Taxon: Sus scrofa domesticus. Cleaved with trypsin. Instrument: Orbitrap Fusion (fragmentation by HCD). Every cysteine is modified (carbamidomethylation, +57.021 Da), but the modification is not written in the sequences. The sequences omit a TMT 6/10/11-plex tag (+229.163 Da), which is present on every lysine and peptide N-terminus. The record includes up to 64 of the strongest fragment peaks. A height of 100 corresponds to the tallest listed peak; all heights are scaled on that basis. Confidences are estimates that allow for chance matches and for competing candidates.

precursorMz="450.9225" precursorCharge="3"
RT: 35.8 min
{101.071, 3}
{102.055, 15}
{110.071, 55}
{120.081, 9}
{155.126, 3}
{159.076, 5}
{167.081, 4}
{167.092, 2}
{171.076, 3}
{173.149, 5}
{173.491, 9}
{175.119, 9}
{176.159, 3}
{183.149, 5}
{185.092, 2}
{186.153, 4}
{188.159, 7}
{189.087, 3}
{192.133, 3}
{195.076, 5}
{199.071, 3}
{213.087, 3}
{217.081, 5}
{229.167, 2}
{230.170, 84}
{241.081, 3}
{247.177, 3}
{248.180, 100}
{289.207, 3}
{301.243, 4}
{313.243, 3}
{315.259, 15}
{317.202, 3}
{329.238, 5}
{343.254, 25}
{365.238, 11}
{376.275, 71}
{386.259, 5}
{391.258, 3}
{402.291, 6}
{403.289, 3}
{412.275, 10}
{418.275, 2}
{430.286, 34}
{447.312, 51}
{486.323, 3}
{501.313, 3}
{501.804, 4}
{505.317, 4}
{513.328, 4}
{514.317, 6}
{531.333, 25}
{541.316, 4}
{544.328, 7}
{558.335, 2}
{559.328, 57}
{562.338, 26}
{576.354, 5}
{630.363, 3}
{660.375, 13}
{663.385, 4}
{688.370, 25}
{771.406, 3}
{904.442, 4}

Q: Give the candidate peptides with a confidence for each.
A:
1) ISEETDAK (prob. 99%)

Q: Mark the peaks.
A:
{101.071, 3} unknown
{102.055, 15} Imm-E
{110.071, 55} unknown
{120.081, 9} unknown
{155.126, 3} unknown
{159.076, 5} unknown
{167.081, 4} unknown
{167.092, 2} unknown
{171.076, 3} unknown
{173.149, 5} unknown
{173.491, 9} unknown
{175.119, 9} unknown
{176.159, 3} unknown
{183.149, 5} unknown
{185.092, 2} unknown
{186.153, 4} unknown
{188.159, 7} unknown
{189.087, 3} int(SE-CO)
{192.133, 3} unknown
{195.076, 5} unknown
{199.071, 3} int(SE-H2O)
{213.087, 3} unknown
{217.081, 5} int(SE)
{229.167, 2} unknown
{230.170, 84} intact tag
{241.081, 3} unknown
{247.177, 3} unknown
{248.180, 100} unknown
{289.207, 3} unknown
{301.243, 4} unknown
{313.243, 3} unknown
{315.259, 15} a1
{317.202, 3} unknown
{329.238, 5} unknown
{343.254, 25} b1
{365.238, 11} unknown
{376.275, 71} y1
{386.259, 5} unknown
{391.258, 3} unknown
{402.291, 6} a2
{403.289, 3} unknown
{412.275, 10} b2-H2O
{418.275, 2} unknown
{430.286, 34} b2
{447.312, 51} y2
{486.323, 3} unknown
{501.313, 3} unknown
{501.804, 4} unknown
{505.317, 4} unknown
{513.328, 4} unknown
{514.317, 6} unknown
{531.333, 25} a3
{541.316, 4} b3-H2O
{544.328, 7} y3-H2O
{558.335, 2} unknown
{559.328, 57} b3
{562.338, 26} y3
{576.354, 5} unknown
{630.363, 3} unknown
{660.375, 13} a4
{663.385, 4} y4
{688.370, 25} b4
{771.406, 3} b5-H2O
{904.442, 4} b6

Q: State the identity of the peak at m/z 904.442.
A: At m/z 904.442 the ion is b6, which denotes the first 6 residues (ISEETD), charge 1+.

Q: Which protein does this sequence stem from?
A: ATP synthase F(1) complex subunit alpha, mitochondrial (ATP5F1A, P80021), residues 532 to 539; it is shared, with other genes numbering 3.

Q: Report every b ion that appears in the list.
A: b1, b2, b3, b4 and b6.

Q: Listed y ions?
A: y1, y2, y3 and y4.